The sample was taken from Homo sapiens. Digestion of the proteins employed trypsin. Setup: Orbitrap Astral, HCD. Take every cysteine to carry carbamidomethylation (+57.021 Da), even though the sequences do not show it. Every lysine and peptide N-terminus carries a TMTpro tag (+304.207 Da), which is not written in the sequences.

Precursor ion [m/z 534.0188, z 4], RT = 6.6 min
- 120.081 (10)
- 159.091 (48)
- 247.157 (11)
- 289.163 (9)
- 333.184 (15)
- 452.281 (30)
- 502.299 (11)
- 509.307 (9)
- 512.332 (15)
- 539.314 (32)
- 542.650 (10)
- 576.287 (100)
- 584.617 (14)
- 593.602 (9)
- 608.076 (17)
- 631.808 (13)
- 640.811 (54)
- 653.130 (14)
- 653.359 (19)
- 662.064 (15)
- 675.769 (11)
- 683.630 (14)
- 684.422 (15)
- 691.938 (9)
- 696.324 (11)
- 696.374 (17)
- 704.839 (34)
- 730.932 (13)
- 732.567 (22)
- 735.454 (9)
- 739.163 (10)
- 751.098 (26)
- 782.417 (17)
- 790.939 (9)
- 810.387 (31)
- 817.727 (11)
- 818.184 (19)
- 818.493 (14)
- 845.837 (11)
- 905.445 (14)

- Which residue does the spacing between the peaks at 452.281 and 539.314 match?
  Gap 87.033: serine (S), residue mass 87.032.

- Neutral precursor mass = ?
  The value is 2132.046 Da, the product of (m/z − 1.00728) and 4.

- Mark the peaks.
  120.081 → F immonium
159.091 → W immonium
289.163 → y3
452.281 → b1
539.314 → b2
576.287 → y11++
631.808 → y12-H2O++
640.811 → y12++
704.839 → y14++
782.417 → b4
810.387 → y8

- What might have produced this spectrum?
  {"FSWGAEGQRPGFGYGGR": "99%"}

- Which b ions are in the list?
  b1, b2 and b4.

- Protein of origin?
  Myelin basic protein (MBP, P02686), residues 248 to 264.

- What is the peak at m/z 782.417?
  m/z 782.417 is due to b4, that is, the first 4 residues (FSWG), charge 1+.

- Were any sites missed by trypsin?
  There are none.